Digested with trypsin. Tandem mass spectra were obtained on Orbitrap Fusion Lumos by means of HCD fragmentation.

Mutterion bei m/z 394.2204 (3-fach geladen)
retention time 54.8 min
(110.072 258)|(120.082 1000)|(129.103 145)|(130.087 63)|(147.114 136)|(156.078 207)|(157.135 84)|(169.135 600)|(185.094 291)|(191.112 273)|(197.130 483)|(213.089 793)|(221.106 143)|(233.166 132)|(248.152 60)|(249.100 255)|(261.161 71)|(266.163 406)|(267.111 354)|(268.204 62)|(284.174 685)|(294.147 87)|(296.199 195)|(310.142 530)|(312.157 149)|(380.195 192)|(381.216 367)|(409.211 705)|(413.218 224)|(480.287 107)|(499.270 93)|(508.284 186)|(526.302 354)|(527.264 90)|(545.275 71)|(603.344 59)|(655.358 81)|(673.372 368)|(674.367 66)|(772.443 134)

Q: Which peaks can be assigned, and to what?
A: 147.11 is y1, 284.17 is y2, 413.22 is y3, 526.30 is y4, 673.37 is y5, 772.44 is y6, 213.09 is b2, 310.14 is b3, 409.21 is b4, 508.28 is b5, 129.10 is y1-18, 130.09 is y1-17, 266.16 is y2-18, 185.09 is a2, 381.22 is a4, 480.29 is a5, 169.14 is int PV-28, 197.13 is int PV, 233.17 is int FL-28, 249.10 is int EH-18, 261.16 is int FL, 267.11 is int EH, 296.20 is int PVV, 312.16 is int DPV, 380.20 is int LEH, 527.26 is int FLEH, 110.07 is imm H, 120.08 is imm F

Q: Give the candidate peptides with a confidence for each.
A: PDPVVFLEHK - very strong, 99%

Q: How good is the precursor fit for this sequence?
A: Error in ppm: +8.9 (calculated m/z 394.2169).

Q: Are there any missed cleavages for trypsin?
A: It has none.

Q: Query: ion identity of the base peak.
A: m/z 120.082 is identified as imm F, representing the immonium ion of phenylalanine.